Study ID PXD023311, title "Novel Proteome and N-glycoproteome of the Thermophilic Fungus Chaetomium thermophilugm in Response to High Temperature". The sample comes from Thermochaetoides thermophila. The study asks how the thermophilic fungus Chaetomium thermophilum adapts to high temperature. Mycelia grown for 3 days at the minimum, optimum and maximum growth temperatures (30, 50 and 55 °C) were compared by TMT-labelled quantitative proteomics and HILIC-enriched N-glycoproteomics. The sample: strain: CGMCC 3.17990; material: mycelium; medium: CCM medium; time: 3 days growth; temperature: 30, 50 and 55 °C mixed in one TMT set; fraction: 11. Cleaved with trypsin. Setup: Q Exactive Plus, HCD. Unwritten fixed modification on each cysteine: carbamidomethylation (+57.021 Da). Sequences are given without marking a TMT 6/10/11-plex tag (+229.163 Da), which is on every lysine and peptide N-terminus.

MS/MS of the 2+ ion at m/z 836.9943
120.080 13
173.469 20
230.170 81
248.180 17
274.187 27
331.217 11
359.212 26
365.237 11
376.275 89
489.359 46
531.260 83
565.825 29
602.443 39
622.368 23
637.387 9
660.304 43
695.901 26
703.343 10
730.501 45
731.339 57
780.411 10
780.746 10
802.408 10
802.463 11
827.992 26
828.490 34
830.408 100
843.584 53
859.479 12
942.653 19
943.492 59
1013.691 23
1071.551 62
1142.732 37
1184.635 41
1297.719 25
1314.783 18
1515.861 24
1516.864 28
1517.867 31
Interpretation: EGDEAVIQLLK [99%]
Modifications: only the fixed ones | Elemental formula: C69[13C]8H131N15[15N]2O23 | Monoisotopic mass: 1671.9813 Da | Precursor mass error: -4.3 ppm | Bonds covered: 9 of 10 | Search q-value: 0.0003 | Protein: Porphobilinogen deaminase (CTHT_0027800, G0S786) | Species: Chaetomium thermophilum | Measured neutral mass: 1671.974 Da | Order not shown by the fragments: G2-D3
What each peak is: 230.170 = tag ion, 331.217 = a1, 359.212 = b1, 376.275 = y1, 489.359 = y2, 531.260 = b3, 602.443 = y3, 660.304 = b4, 703.343 = a5, 730.501 = y4, 731.339 = b5, 802.408 = a6, 827.992 = parent-H2O²⁺, 828.490 = parent-NH3²⁺, 830.408 = b6, 843.584 = y5, 942.653 = y6, 943.492 = b7, 1013.691 = y7, 1071.551 = b8, 1142.732 = y8, 1184.635 = b9, 1297.719 = b10, 1314.783 = y10